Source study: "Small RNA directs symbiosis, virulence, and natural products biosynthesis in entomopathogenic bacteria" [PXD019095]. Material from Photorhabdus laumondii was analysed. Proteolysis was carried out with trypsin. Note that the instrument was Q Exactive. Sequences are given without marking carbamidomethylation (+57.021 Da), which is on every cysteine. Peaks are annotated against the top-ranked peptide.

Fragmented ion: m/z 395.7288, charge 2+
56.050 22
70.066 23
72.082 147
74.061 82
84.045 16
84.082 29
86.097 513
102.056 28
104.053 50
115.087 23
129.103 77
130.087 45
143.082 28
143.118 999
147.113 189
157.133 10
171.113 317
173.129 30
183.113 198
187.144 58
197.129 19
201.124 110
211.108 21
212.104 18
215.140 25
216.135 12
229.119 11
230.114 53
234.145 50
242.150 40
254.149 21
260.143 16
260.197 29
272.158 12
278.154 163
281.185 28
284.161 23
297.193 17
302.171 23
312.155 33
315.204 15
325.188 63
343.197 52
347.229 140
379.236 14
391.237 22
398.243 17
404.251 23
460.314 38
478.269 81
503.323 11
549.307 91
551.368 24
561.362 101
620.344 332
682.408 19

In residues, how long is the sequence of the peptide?
Number of residues: 8.

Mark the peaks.
y1 +K 147.113 | y2 +M 278.154 | y3 +I 391.237 | y4 +S 478.269 | y5 +A 549.307 | y6 +A 620.344 | b2 +GL 171.113 | b3 +A 242.150 | y1-H2O 129.103 | y1-NH3 130.087 | y2-H2O 260.143 | a2 143.118 | AA-CO internal 115.087 | AA internal 143.082 | SI-CO internal 173.129 | SI-H2O internal 183.113 | SI internal 201.124 | AAS-H2O internal 212.104 | AAS internal 230.114 | ASI-H2O internal 254.149 | ASI internal 272.158 | LAAS internal 343.197 | imm. K-NH3 84.082 | imm. L/I 86.097 | imm. M 104.053

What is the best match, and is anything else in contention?
1. GLAASIMK	99%
Probable second peptide in the scan: LLRPAMVAVSK [z=3] - y2 234.145 | y4 404.251 | y5 503.323 | b5 551.368 | b6 682.408